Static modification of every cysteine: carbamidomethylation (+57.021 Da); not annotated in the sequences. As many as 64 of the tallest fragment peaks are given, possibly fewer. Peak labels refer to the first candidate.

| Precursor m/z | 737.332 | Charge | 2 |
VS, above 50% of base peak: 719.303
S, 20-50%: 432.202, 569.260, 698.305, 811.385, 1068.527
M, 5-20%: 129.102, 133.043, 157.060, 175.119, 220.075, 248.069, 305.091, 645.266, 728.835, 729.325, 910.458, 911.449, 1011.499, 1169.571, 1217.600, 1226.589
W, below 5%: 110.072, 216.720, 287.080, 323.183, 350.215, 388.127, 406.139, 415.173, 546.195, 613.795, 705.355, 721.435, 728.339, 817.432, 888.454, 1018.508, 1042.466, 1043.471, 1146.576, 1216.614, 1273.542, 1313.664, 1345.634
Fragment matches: 175.119 y1 +R; 432.202 y3 +PC; 569.260 y4 +H; 698.305 y5 +E; 811.385 y6 +I; 910.458 y7 +V; 1011.499 y8 +T; 1068.527 y9 +G; 1169.571 y10 +T; 1226.589 y11 +G; 613.795 y11(2+); 248.069 b2 +CS; 305.091 b3 +G; 406.139 b4 +T; 1042.466 b10; 415.173 y3-NH3; 287.080 b3-H2O; 388.127 b4-H2O; 546.195 b6-H2O; 645.266 b7-H2O; 133.043 a1; 220.075 a2; 110.072 imm. H; 1043.471 b10+i
Ranking:
1. CSGTGTVIEHPCR (prob. 99%)
Modified residues: only the fixed ones
Molecular formula: C58H96N20O21S2
Monoisotopic mass: 1472.6500 Da
Matched intensity: 59%
Bonds covered: 10 of 12
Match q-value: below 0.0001
Observed mass: 1472.649 Da
Order taken from the database: C1-S2, P11-C12

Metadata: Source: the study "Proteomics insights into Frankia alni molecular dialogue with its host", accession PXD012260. The specimen is from Frankia alni ACN14a. Recorded for this sample: strain: ACN14a. enzyme=trypsin. Measurements were performed with Q Exactive as the instrument.